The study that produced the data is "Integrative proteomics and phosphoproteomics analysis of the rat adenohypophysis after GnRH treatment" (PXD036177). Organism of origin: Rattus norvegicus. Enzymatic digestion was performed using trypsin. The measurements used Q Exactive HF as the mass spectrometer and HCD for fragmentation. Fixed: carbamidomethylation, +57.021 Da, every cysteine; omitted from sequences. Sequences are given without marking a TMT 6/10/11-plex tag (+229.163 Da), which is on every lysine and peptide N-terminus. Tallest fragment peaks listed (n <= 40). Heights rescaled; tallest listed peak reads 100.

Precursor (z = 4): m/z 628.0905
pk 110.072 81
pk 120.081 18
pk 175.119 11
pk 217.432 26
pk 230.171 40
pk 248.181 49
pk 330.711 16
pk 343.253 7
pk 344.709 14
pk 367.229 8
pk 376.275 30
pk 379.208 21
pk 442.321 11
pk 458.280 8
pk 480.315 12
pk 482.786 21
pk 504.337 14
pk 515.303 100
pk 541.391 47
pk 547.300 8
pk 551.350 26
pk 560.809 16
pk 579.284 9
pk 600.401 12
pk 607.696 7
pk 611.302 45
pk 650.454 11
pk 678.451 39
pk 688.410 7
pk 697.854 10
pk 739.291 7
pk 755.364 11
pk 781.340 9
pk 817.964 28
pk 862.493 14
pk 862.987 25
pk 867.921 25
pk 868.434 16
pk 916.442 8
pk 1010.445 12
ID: VLVHPPQDGEDEPELVQK with a sodium ion in place of a proton (+21.982 Da); the site is not settled
Posterior probability: 90%
Other possibilities: -
Protein: ATP-dependent Clp protease proteolytic subunit (Clpp, A6KQT9)
Residues: 301-318
Measured neutral mass: 2508.333 Da
Peak identities: 376.275 y1; 504.337 y2; 482.786 y6++; 547.300 y7++; 697.854 y10++; 755.364 y11++; 867.921 y13++; 916.442 y14++; 442.321 b2; 541.391 b3; 678.451 b4; 650.454 a4; 110.072 imm. H; 230.171 cleaved tag